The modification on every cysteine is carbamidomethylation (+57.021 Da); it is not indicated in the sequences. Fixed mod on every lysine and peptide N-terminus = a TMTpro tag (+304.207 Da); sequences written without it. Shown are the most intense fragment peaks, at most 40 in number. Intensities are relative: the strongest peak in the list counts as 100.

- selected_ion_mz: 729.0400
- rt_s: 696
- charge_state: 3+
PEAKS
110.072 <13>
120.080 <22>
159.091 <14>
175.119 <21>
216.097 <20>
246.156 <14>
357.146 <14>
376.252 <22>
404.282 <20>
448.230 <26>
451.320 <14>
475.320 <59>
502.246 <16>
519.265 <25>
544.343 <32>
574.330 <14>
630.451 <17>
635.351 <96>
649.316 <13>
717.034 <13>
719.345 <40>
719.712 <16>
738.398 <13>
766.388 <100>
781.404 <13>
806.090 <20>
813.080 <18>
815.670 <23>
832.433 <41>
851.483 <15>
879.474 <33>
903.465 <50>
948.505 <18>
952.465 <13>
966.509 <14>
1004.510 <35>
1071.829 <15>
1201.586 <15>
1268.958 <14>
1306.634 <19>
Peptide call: AVCMLSNTTAIAEAW[Oxidation]AR
Conf.: probable
Other possibilities: none in contention
Theoretical neutral mass: 2184.0992 Da
Precursor mass error: -0.5 ppm
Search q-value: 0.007
Matched peaks: 159.091 (W immonium), 175.119 (y1), 216.097 (int(NT)), 246.156 (y2), 376.252 (b1), 448.230 (y3), 475.320 (b2), 502.246 (y4-NH3), 519.265 (y4), 635.351 (b3), 719.345 (y6), 738.398 (a4), 766.388 (b4), 832.433 (y7), 851.483 (a5), 879.474 (b5), 903.465 (y8), 948.505 (b6-H2O), 966.509 (b6), 1004.510 (y9), 1201.586 (y11-H2O), 1306.634 (y12)

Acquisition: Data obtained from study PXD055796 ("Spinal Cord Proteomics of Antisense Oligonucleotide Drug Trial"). Organism of origin: Homo sapiens. Cleaved with trypsin. Spectra were recorded on Orbitrap Astral using HCD fragmentation.